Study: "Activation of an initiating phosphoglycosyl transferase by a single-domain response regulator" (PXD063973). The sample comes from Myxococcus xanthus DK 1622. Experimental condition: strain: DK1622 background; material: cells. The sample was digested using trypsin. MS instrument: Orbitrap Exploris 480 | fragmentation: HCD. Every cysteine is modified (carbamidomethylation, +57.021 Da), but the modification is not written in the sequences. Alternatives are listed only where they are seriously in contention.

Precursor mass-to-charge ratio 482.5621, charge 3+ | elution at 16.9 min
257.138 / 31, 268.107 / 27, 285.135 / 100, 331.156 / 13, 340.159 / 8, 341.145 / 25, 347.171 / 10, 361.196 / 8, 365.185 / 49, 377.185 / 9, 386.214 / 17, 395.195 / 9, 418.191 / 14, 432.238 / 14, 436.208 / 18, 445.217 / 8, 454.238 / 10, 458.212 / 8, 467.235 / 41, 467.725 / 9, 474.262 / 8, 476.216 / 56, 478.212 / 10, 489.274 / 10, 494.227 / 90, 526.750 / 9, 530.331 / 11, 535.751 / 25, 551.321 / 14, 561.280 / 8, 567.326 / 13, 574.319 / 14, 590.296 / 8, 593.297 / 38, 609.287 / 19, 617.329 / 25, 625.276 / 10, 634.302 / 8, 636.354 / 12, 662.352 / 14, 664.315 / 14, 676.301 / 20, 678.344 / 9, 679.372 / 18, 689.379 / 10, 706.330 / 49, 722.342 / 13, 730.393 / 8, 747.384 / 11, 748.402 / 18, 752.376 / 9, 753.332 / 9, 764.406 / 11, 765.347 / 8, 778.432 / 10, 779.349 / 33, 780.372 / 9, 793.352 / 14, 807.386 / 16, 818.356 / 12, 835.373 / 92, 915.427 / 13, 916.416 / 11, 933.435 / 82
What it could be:
1) EVFHPNEVEMSK | 0.99
Modifications: none | Elemental formula: C63H96N16O21S | Theoretical neutral mass: 1444.6657 Da | Precursor error: -0.8 ppm | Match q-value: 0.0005 | Protein match: Glycine--tRNA ligase alpha subunit (glyQ, Q1D7S0) | Protein positions: 187-198 | Taxon: Myxococcus xanthus | Measured neutral mass: 1444.664 Da | Order not fixed by the main ion series: E1-V2, P5-N6, M10-K12
Labelled peaks:
ion	m/z
int(FH-CO)	257.138
int(FH)	285.135
int(PNE)	341.145
y3-H2O	347.171
y3	365.185
b7-H2O++	418.191
y8-H2O++	458.212
b8-H2O++	467.725
y4-H2O	476.216
y4	494.227
y9-H2O++	526.750
y9++	535.751
y5	593.297
y10++	609.287
b6-H2O	706.330
y6	722.342
b7-H2O	835.373
y8-H2O	915.427
y8-NH3	916.416
y8	933.435